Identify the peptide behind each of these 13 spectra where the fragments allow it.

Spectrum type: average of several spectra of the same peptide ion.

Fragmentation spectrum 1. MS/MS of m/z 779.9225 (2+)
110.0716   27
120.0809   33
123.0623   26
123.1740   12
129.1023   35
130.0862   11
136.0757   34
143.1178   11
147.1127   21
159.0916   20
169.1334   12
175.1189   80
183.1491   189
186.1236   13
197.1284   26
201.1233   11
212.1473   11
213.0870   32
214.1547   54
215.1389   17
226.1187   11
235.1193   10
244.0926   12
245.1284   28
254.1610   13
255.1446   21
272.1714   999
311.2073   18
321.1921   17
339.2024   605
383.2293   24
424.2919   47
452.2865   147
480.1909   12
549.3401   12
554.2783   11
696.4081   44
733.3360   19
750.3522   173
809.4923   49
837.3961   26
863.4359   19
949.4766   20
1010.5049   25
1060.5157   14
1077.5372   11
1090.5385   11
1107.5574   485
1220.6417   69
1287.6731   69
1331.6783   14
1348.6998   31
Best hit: PIQLPFIPHEDPR, 0.99
Formula: C73H111N19O19
Protein: Dihydrolipoyl dehydrogenase (lpdA, P0A9P0)
Protein positions: 149-161
Matched peaks: immonium H at 110.0716, immonium F at 120.0809, y1 at 175.1189, a2 at 183.1491, internal DP at 213.0870, internal PH at 235.1193, internal PF at 245.1284, y2-H2O at 254.1610, y2-NH3 at 255.1446, y2 at 272.1714, a3 at 311.2073, b3-H2O at 321.1921, b3 at 339.2024, a4 at 424.2919, b4 at 452.2865, b5 at 549.3401, y9²⁺ at 554.2783, b6 at 696.4081, y6 at 750.3522, b7 at 809.4923, y7 at 863.4359, y8 at 1010.5049, y9-NH3 at 1090.5385, y9 at 1107.5574, y10 at 1220.6417, b11 at 1287.6731, y11-NH3 at 1331.6783, y11 at 1348.6998

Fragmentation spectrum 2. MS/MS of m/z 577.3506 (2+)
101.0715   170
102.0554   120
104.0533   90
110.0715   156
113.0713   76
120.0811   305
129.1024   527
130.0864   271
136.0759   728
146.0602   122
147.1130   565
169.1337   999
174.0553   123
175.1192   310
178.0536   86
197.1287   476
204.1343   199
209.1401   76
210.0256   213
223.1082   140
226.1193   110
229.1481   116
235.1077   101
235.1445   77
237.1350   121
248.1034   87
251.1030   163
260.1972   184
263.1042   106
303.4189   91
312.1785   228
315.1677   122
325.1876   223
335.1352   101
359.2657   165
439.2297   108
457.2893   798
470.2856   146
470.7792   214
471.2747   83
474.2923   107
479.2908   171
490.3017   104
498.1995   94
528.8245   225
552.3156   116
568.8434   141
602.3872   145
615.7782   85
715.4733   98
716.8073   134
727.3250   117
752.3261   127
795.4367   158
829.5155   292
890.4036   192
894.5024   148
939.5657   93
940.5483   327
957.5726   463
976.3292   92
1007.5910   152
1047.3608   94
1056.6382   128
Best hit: PVQNLKDVLK, 0.99
Formula: C52H92N14O15
Protein: Colicin I receptor (cirA, P17315)
Protein positions: 63-72
Matched peaks: immonium Q at 101.0715, y1-H2O at 129.1024, y1-NH3 at 130.0864, y1 at 147.1130, a2 at 169.1337, b2 at 197.1287, y2 at 260.1972, b3 at 325.1876, y3 at 359.2657, b4 at 439.2297, y8-H2O²⁺ at 470.2856, y8-NH3²⁺ at 470.7792, y8-NH3²⁺ M+1 at 471.2747, y4 at 474.2923, y8²⁺ at 479.2908, y9²⁺ at 528.8245, b5 at 552.3156, precursor-NH3²⁺ at 568.8434, y5 at 602.3872, y6 at 715.4733, b7 at 795.4367, y7 at 829.5155, b8 at 894.5024, y8-H2O at 939.5657, y8-NH3 at 940.5483, y8 at 957.5726, b9 at 1007.5910, y9 at 1056.6382

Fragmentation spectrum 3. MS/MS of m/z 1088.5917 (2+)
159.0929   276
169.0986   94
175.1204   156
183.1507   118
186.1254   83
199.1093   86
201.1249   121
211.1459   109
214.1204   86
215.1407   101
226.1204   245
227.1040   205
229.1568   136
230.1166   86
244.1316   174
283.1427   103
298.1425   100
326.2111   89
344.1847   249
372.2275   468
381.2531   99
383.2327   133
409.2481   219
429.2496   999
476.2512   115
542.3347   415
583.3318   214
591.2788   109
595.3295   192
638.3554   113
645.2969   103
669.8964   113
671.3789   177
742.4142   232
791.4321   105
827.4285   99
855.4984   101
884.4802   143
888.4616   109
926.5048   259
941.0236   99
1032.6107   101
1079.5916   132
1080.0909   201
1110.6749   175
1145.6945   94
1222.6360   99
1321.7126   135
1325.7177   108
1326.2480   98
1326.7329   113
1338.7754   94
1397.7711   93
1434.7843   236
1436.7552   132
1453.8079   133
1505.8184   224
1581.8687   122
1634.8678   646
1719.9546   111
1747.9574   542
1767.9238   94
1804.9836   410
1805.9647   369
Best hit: Q(pyro)AILWQDLDRVLAEIGPQK, 0.99
Formula: C99H158N26O29
Matched peaks: immonium W at 159.0929, internal PQ at 226.1204, internal GPQ at 283.1427, y3 at 372.2275, a4 at 381.2531, b4 at 409.2481, y4 at 429.2496, y5 at 542.3347, b5 at 595.3295, y12²⁺ at 669.8964, y6 at 671.3789, y7 at 742.4142, y14²⁺ at 791.4321, y8 at 855.4984, y15²⁺ at 884.4802, y16²⁺ at 941.0236, precursor-H2O²⁺ at 1079.5916, precursor-NH3²⁺ at 1080.0909, y10 at 1110.6749, b10 at 1222.6360, b11 at 1321.7126, y12 at 1338.7754, b12 at 1434.7843, y13 at 1453.8079, b13 at 1505.8184, y14 at 1581.8687, b14 at 1634.8678, a15 at 1719.9546, b15 at 1747.9574, b16 at 1804.9836, b16 M+1 at 1805.9647

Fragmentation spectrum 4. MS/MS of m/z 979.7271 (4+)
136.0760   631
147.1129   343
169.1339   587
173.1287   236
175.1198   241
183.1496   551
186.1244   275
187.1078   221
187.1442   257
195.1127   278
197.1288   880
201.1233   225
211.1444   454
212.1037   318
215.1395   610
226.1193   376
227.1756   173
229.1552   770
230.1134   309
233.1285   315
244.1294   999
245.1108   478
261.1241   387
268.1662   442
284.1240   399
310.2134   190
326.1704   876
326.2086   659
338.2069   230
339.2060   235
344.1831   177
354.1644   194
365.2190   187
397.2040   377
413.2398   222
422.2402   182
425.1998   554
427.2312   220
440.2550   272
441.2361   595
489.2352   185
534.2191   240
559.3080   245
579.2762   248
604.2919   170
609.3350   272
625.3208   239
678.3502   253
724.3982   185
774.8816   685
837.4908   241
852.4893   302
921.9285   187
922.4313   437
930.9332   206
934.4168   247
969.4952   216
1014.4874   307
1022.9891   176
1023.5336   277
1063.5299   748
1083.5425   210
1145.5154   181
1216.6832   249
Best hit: QWFGEFISQSRHELDIAPPEPPYQPDEIYDALK, 0.60; or something else, 0.40
Matched peaks: immonium Y at 136.0760, y1 at 147.1129, y13²⁺ at 774.8816, b15-H2O²⁺ at 921.9285, b15-NH3²⁺ at 922.4313, b15²⁺ at 930.9332, b17-NH3²⁺ at 1014.4874, b17²⁺ at 1022.9891, y9 at 1063.5299

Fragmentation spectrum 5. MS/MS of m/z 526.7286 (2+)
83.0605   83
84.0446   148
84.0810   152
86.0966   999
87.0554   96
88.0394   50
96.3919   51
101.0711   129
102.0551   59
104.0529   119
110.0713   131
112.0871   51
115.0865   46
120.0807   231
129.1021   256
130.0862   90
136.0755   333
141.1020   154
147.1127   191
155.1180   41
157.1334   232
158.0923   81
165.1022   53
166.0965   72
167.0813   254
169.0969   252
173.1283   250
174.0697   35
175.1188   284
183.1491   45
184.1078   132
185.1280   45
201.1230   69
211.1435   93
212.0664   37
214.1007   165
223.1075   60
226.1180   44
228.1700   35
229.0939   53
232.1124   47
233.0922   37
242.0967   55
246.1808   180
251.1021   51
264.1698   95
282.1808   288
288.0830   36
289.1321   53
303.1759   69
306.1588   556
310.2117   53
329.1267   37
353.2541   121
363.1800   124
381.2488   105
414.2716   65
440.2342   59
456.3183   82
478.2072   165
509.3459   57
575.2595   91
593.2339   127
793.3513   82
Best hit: QMSIDGDMR, 0.99
Formula: C40H69N13O16S2
Matched peaks: immonium Q-NH3 at 84.0446, immonium L/I at 86.0966, immonium D at 88.0394, a1 at 101.0711, immonium M at 104.0529, immonium R-NH3 at 112.0871, y1-NH3 at 158.0923, y1 at 175.1188, a2 at 232.1124, b2-H2O at 242.0967, internal DGD at 288.0830, y2-NH3 at 289.1321, y2 at 306.1588, b3-H2O at 329.1267, y4 at 478.2072, y5 at 593.2339, y7 at 793.3513

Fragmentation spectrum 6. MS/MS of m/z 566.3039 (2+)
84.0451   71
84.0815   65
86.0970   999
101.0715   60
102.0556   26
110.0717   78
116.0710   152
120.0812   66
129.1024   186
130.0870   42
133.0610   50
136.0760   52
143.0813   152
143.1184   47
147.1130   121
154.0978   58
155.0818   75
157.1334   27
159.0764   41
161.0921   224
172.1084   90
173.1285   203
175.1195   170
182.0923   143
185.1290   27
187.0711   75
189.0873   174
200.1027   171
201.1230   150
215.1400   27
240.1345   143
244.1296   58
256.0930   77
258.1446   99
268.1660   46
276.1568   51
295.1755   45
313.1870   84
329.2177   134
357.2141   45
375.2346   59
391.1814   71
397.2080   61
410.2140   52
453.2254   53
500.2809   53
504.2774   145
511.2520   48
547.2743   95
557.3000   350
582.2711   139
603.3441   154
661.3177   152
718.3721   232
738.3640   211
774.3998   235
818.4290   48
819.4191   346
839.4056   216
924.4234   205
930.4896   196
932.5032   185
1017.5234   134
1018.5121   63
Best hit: QAITN(deam)VESIR, 0.99
Formula: C47H82N14O18
Protein: Anaerobic glycerol-3-phosphate dehydrogenase subunit C (glpC, P0A996)
Protein positions: 218-227
Matched peaks: immonium E-H2O at 84.0451, immonium L/I at 86.0970, a1 at 101.0715, immonium E at 102.0556, internal AI-CO at 157.1334, a2 at 172.1084, internal SI-CO at 173.1285, y1 at 175.1195, b2-H2O at 182.0923, internal AI at 185.1290, b2 at 200.1027, internal SI at 201.1230, internal IT at 215.1400, b3-H2O at 295.1755, b3 at 313.1870, y3 at 375.2346, b4-NH3 at 397.2080, y7²⁺ at 410.2140, y4 at 504.2774, b5-H2O at 511.2520, precursor-H2O²⁺ at 557.3000, y5 at 603.3441, y6 at 718.3721, y7 at 819.4191, y8 at 932.5032

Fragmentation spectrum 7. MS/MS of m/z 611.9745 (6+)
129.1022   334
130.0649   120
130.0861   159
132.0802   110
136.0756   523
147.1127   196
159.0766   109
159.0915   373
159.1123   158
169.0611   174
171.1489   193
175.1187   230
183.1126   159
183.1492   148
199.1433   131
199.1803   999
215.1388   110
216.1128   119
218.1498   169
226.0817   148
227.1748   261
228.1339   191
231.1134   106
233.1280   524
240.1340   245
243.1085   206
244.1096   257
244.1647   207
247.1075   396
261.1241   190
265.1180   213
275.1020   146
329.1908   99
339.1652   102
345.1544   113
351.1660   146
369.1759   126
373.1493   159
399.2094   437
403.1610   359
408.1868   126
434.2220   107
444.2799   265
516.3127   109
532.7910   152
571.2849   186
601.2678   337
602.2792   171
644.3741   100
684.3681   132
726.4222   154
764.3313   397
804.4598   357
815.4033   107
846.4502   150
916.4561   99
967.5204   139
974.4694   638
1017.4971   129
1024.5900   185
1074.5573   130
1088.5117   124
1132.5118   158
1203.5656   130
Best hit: Q(pyro)AN(deam)ALKAEGQPVATVFPKEGVTGWADTTMLHSEAK, 0.90
Formula: C162H252N42O53S
Protein: Bifunctional polyhydroxybutyrate synthase / ABC transporter periplasmic binding protein (ydcS, P76108)
Protein positions: 260-294
Matched peaks: y1-H2O at 129.1022, y1-NH3 at 130.0861, y1 at 147.1127, immonium W at 159.0915, y2 at 218.1498, y3-H2O at 329.1908, internal TGW at 345.1544, internal WAD at 373.1493, y7-H2O²⁺ at 399.2094, y4 at 434.2220, y5 at 571.2849, y11²⁺ at 602.2792, y6 at 684.3681, y7 at 815.4033, y8 at 916.4561, y9 at 1017.4971, y10 at 1132.5118, y11 at 1203.5656

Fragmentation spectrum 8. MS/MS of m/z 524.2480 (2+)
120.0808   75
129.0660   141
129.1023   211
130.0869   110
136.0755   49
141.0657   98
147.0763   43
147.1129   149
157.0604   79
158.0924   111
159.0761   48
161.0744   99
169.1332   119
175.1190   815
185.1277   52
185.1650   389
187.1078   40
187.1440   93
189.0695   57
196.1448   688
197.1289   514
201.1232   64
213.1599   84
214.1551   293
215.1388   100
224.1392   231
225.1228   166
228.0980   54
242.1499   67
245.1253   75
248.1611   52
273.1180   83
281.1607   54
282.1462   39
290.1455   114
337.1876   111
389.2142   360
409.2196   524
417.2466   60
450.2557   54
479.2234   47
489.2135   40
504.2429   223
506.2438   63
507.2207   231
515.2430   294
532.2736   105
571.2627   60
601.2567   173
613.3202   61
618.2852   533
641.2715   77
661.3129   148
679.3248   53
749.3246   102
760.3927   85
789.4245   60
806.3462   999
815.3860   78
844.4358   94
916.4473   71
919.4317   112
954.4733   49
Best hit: QLGMNDVDR, 0.99
Formula: C41H70N14O16S
Protein: Phosphoenolpyruvate synthase (ppsA, P23538)
Protein positions: 15-23
Matched peaks: y1-NH3 at 158.0924, internal GM-CO at 161.0744, y1 at 175.1190, internal GM at 189.0695, a2 at 214.1551, b2-H2O at 224.1392, b2-NH3 at 225.1228, b2 at 242.1499, y2-NH3 at 273.1180, b3-H2O at 281.1607, b3-NH3 at 282.1462, y2 at 290.1455, y3 at 389.2142, y4 at 504.2429, precursor-H2O²⁺ at 515.2430, y5-NH3 at 601.2567, y5 at 618.2852, b6-H2O at 641.2715, y6 at 749.3246, y7 at 806.3462, y8 at 919.4317

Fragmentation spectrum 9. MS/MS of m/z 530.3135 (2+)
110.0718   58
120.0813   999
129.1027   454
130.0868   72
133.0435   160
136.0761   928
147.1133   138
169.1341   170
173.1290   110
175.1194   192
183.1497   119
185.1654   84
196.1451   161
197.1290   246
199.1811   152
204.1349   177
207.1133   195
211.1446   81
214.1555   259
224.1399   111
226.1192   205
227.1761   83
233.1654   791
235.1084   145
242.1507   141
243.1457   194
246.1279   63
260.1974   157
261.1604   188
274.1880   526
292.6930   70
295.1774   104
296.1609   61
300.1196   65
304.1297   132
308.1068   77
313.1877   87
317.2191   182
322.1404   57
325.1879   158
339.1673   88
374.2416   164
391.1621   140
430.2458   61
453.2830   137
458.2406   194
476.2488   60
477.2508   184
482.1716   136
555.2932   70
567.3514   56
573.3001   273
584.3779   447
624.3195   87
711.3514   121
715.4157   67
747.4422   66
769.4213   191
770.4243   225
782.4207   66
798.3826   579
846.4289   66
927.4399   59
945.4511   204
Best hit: QLAYPINKL, 0.99
Formula: C50H82N12O13
Protein: Small ribosomal subunit protein bS6 (rpsF, P02358)
Protein positions: 46-54
Matched peaks: immonium Y at 136.0761, a2 at 214.1555, b2-H2O at 224.1399, b2 at 242.1507, y2 at 260.1974, y5²⁺ at 292.6930, b3-H2O at 295.1774, b3-NH3 at 296.1609, b3 at 313.1877, internal PIN at 325.1879, y3 at 374.2416, internal PINK at 453.2830, b4-H2O at 458.2406, b4 at 476.2488, b5-H2O at 555.2932, y5-NH3 at 567.3514, b5 at 573.3001, y5 at 584.3779, y6 at 747.4422, b7-H2O at 782.4207

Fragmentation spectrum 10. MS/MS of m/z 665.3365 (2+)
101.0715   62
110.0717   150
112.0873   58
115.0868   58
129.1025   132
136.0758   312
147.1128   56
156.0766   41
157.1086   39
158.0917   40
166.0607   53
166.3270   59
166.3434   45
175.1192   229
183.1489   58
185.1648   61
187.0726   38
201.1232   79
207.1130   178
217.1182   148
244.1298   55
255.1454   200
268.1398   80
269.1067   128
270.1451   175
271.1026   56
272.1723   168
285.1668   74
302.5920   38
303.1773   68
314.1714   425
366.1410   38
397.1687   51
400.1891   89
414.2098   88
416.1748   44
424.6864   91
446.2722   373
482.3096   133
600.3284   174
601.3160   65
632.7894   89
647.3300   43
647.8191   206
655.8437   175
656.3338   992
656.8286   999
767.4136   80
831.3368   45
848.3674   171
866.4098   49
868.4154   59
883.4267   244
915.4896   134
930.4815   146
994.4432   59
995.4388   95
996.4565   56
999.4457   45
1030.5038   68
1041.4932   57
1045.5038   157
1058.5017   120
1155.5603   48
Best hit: QRDYGNNPLPR, 0.99
Formula: C56H88N20O18
Matched peaks: a1 at 101.0715, immonium R-NH3 at 112.0873, immonium Y at 136.0758, y1-H2O at 157.1086, y1-NH3 at 158.0917, y1 at 175.1192, y2-NH3 at 255.1454, b2-NH3 at 268.1398, y2 at 272.1723, b2 at 285.1668, b3 at 400.1891, b7-NH3²⁺ at 416.1748, b7²⁺ at 424.6864, y4 at 482.3096, y10²⁺ at 601.3160, precursor-H2O²⁺ at 656.3338, precursor-NH3²⁺ at 656.8286, y7 at 767.4136, b7-NH3 at 831.3368, b7 at 848.3674, y8 at 930.4815, a9 at 1030.5038, y9 at 1045.5038, b9 at 1058.5017, b10 at 1155.5603

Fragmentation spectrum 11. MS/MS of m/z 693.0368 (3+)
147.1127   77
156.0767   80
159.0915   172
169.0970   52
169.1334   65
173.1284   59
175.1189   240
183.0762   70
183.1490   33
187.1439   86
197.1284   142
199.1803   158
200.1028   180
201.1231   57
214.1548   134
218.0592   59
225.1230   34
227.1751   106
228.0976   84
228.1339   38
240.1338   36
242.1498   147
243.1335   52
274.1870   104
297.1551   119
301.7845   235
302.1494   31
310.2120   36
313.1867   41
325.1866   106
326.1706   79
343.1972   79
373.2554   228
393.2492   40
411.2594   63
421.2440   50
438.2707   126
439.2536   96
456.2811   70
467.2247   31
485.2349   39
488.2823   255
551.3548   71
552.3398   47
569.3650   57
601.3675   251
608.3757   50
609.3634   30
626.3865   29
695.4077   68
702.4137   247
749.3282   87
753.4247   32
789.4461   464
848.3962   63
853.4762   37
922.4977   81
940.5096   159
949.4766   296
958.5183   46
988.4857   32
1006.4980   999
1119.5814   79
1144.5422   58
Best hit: QLTILGSTGSIGC(cam)STLDVVR, 0.99
Formula: C87H153N25O31S
Protein: 1-deoxy-D-xylulose 5-phosphate reductoisomerase (dxr, P45568)
Protein positions: 3-22
Matched peaks: internal SI-CO at 173.1284, y1 at 175.1189, internal IL-CO at 199.1803, internal SI at 201.1231, a2 at 214.1548, internal GC(cam) at 218.0592, b2-NH3 at 225.1230, internal IL at 227.1751, b2 at 242.1498, y2 at 274.1870, b3-H2O at 325.1866, b3-NH3 at 326.1706, b3 at 343.1972, y3 at 373.2554, b4-H2O at 438.2707, b4-NH3 at 439.2536, b4 at 456.2811, y4 at 488.2823, b5-H2O at 551.3548, b5-NH3 at 552.3398, b5 at 569.3650, y5 at 601.3675, b6-H2O at 608.3757, b6-NH3 at 609.3634, b6 at 626.3865, b7-H2O at 695.4077, y6 at 702.4137, y7 at 789.4461, b9-H2O at 853.4762, b10-H2O at 940.5096, y8 at 949.4766, b10 at 958.5183, y9-H2O at 988.4857, y9 at 1006.4980, y10 at 1119.5814

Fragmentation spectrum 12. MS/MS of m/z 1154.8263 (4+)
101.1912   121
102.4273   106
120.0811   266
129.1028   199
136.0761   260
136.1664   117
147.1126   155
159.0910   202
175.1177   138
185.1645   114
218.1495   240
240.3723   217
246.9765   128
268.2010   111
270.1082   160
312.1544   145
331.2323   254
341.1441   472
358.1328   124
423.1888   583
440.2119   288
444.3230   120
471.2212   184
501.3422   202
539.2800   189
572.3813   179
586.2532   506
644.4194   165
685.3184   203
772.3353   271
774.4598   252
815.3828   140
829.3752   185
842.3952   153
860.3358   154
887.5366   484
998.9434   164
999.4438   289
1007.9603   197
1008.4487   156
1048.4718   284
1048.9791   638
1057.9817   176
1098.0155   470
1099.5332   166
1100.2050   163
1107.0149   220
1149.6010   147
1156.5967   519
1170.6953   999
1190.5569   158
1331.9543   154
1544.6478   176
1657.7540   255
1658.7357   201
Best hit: QPVDYVMN(deam)GHQYQLPDGAVVIAAITSC(cam)TNTSNPSVLMAAGLLAK, 0.85; or something else, 0.15
Formula: C201H323N53O65S3
Protein: Aconitate hydratase A (acnA, P25516)
Protein positions: 409-452
Matched peaks: y1-H2O at 129.1028, immonium Y at 136.0761, y1 at 147.1126, y2 at 218.1495, internal PDG at 270.1082, internal PVD at 312.1544, y3 at 331.2323, internal PDGA at 341.1441, b4-NH3 at 423.1888, b4 at 440.2119, y4 at 444.3230, y5 at 501.3422, internal PDGAVV at 539.2800, y6 at 572.3813, b5-NH3 at 586.2532, b6-NH3 at 685.3184, b13-H2O²⁺ at 772.3353, y8 at 774.4598, b7-H2O at 815.3828, b14-NH3²⁺ at 829.3752, y9 at 887.5366, b18-H2O²⁺ at 998.9434, b18-NH3²⁺ at 999.4438, b18²⁺ at 1007.9603, b18²⁺ M+1 at 1008.4487, b19-H2O²⁺ at 1048.4718, b19-NH3²⁺ at 1048.9791, b20-H2O²⁺ at 1098.0155, b20²⁺ at 1107.0149, y12 at 1170.6953, b22-NH3²⁺ at 1190.5569, b13-NH3 at 1544.6478, b14-NH3 at 1657.7540, b14-NH3 M+1 at 1658.7357

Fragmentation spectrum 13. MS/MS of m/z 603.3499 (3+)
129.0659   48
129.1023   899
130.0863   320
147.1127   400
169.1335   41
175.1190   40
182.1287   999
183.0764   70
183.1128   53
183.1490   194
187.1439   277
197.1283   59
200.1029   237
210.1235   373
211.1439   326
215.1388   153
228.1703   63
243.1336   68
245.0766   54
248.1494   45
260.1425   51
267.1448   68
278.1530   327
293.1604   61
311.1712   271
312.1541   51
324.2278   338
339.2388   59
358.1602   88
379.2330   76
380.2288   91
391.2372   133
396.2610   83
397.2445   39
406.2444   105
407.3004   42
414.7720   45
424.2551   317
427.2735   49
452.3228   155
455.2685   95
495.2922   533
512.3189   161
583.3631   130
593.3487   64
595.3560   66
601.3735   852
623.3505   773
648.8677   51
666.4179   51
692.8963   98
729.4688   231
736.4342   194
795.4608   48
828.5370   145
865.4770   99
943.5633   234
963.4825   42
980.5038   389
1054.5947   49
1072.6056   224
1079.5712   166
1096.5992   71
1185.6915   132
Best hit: Q(pyro)VTIAQLENVKPLLMK, 0.90
Formula: C82H142N20O23S
Matched peaks: y1-H2O at 129.1023, y1-NH3 at 130.0863, y1 at 147.1127, a2 at 183.1128, y2-H2O at 260.1425, y2 at 278.1530, b3 at 312.1541, internal PLL at 324.2278, internal KPL at 339.2388, y3 at 391.2372, y7²⁺ at 414.7720, internal KPLL at 452.3228, internal PLLM at 455.2685, y5 at 601.3735, y6 at 729.4688, y7 at 828.5370, b9-NH3 at 963.4825, b9 at 980.5038, y9-NH3 at 1054.5947, b10 at 1079.5712

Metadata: In terms of species, the sample is from Escherichia coli. MS/MS fragmentation: HCD.